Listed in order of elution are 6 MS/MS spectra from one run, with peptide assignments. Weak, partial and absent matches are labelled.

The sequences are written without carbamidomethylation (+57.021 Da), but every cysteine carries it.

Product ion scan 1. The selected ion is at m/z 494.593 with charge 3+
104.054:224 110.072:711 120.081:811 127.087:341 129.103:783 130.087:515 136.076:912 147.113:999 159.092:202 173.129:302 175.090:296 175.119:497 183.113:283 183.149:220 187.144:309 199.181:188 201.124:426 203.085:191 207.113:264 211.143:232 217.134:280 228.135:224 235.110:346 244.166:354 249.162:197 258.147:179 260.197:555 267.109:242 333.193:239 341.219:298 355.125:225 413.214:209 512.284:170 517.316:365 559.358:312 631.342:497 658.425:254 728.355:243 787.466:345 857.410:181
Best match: VDRLEDELVHEK - strong
Fragment ions:
104.054 224 none
110.072 711 imm. H
120.081 811 none
127.087 341 none
129.103 783 y1-H2O
130.087 515 y1-NH3
136.076 912 none
147.113 999 y1
159.092 202 none
173.129 302 none
175.090 296 none
175.119 497 none
183.113 283 none
183.149 220 none
187.144 309 none
199.181 188 none
201.124 426 none
203.085 191 none
207.113 264 y3^2
211.143 232 none
217.134 280 none
228.135 224 none
235.110 346 none
244.166 354 none
249.162 197 none
258.147 179 y2-H2O
260.197 555 none
267.109 242 none
333.193 239 none
341.219 298 none
355.125 225 none
413.214 209 y3
512.284 170 y4
517.316 365 none
559.358 312 none
631.342 497 none
658.425 254 none
728.355 243 b6
787.466 345 none
857.410 181 b7

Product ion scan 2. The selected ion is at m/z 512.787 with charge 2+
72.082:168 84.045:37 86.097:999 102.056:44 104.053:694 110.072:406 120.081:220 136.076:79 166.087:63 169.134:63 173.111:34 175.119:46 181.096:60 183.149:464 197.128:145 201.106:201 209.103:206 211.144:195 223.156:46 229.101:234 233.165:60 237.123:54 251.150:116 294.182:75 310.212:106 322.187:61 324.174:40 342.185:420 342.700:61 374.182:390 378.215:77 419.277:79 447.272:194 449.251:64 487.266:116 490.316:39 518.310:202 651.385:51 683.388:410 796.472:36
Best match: MPIPVIHAF - very strong
Fragment ions:
72.082 168 imm. V
84.045 37 none
86.097 999 imm. L/I
102.056 44 none
104.053 694 imm. M
110.072 406 imm. H
120.081 220 imm. F
136.076 79 none
166.087 63 y1
169.134 63 internal PV-CO
173.111 34 none
175.119 46 none
181.096 60 none
183.149 464 internal PI-CO
197.128 145 internal PV
201.106 201 a2
209.103 206 internal HA
211.144 195 internal PI
223.156 46 internal IH-CO
229.101 234 b2
233.165 60 none
237.123 54 y2
251.150 116 internal IH
294.182 75 none
310.212 106 internal IPV
322.187 61 internal IHA
324.174 40 b3-H2O
342.185 420 b3
342.700 61 none
374.182 390 y3
378.215 77 none
419.277 79 none
447.272 194 internal PVIH
449.251 64 none
487.266 116 y4
490.316 39 none
518.310 202 internal PVIHA
651.385 51 b6
683.388 410 y6
796.472 36 y7

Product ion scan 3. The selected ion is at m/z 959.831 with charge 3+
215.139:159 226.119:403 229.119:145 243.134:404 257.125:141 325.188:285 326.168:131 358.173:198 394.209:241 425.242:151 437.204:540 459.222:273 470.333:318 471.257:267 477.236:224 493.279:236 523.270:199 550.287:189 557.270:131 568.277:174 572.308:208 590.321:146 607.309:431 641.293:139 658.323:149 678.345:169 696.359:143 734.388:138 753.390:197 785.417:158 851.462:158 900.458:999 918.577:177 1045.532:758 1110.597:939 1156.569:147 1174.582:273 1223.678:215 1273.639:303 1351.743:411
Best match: NPDFLAGPTEQQTCQSAIFTSLPILK at M+1 - weak
Fragment ions:
215.139 159 none
226.119 403 none
229.119 145 none
243.134 404 none
257.125 141 none
325.188 285 none
326.168 131 none
358.173 198 none
394.209 241 none
425.242 151 none
437.204 540 none
459.222 273 none
470.333 318 y4
471.257 267 none
477.236 224 none
493.279 236 none
523.270 199 none
550.287 189 none
557.270 131 none
568.277 174 none
572.308 208 none
590.321 146 none
607.309 431 none
641.293 139 b6-NH3
658.323 149 b6
678.345 169 none
696.359 143 none
734.388 138 none
753.390 197 none
785.417 158 none
851.462 158 none
900.458 999 none
918.577 177 y8
1045.532 758 none
1110.597 939 none
1156.569 147 none
1174.582 273 none
1223.678 215 none
1273.639 303 none
1351.743 411 none

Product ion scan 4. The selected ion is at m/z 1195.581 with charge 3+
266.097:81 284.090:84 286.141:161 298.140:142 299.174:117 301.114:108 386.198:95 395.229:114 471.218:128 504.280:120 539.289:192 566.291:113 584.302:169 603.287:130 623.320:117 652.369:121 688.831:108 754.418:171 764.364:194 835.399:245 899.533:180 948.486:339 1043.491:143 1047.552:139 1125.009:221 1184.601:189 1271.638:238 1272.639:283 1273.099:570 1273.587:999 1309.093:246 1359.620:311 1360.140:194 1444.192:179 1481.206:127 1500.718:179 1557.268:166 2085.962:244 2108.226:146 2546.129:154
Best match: LGDQGLLGITAPAEYGGSGMN(+0.98)YFSHVIAMEELSR - moderate
Fragment ions:
266.097 81 none
284.090 84 none
286.141 161 b3
298.140 142 internal PAE
299.174 117 internal QGL
301.114 108 internal GDQ
386.198 95 none
395.229 114 none
471.218 128 b5
504.280 120 y4
539.289 192 none
566.291 113 b6-H2O
584.302 169 b6
603.287 130 none
623.320 117 none
652.369 121 none
688.831 108 none
754.418 171 b8
764.364 194 y6
835.399 245 y7
899.533 180 none
948.486 339 y8
1043.491 143 y19^2
1047.552 139 y9
1125.009 221 y20^2
1184.601 189 y10
1271.638 238 y11
1272.639 283 y11 13C
1273.099 570 none
1273.587 999 y23^2
1309.093 246 y24^2
1359.620 311 y25^2
1360.140 194 none
1444.192 179 none
1481.206 127 none
1500.718 179 none
1557.268 166 none
2085.962 244 y19
2108.226 146 none
2546.129 154 y23

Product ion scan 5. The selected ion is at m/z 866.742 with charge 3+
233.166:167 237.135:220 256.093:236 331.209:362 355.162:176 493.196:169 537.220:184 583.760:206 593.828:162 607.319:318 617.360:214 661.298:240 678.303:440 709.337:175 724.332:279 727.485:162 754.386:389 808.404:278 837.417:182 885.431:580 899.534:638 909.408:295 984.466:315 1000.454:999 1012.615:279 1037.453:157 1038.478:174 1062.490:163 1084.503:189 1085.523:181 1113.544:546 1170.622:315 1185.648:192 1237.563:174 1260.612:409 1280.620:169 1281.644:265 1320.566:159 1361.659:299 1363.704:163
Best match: VHGLN(+0.98)GSNEQEATFLDMFFEGVR - moderate; else VHGLNGSN(+0.98)EQEATFLDMFFEGVR - very weak
Fragment ions for the leading candidate:
233.166 167 none
237.135 220 b2
256.093 236 none
331.209 362 y3
355.162 176 none
493.196 169 none
537.220 184 none
583.760 206 b11^2
593.828 162 none
607.319 318 y5
617.360 214 none
661.298 240 none
678.303 440 none
709.337 175 none
724.332 279 none
727.485 162 none
754.386 389 y6
808.404 278 none
837.417 182 none
885.431 580 y7
899.534 638 none
909.408 295 b9
984.466 315 none
1000.454 999 y8
1012.615 279 none
1037.453 157 none
1038.478 174 none
1062.490 163 none
1084.503 189 none
1085.523 181 none
1113.544 546 y9
1170.622 315 none
1185.648 192 none
1237.563 174 none
1260.612 409 y10
1280.620 169 none
1281.644 265 none
1320.566 159 none
1361.659 299 y11
1363.704 163 none

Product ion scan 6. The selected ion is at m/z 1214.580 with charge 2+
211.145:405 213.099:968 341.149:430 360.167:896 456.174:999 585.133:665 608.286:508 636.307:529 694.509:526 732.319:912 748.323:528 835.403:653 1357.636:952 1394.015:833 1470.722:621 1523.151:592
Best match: LPNEDYVQLTSDAFAQYLFGH - strong
Fragment ions:
211.145 405 b2
213.099 968 y2
341.149 430 none
360.167 896 y3
456.174 999 internal PNED
585.133 665 none
608.286 508 none
636.307 529 y5
694.509 526 none
732.319 912 b6
748.323 528 none
835.403 653 y7
1357.636 952 b12-H2O
1394.015 833 none
1470.722 621 none
1523.151 592 none

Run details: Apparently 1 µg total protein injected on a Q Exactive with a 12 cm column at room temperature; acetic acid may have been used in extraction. Digestion: trypsin. Frag. method: HCD.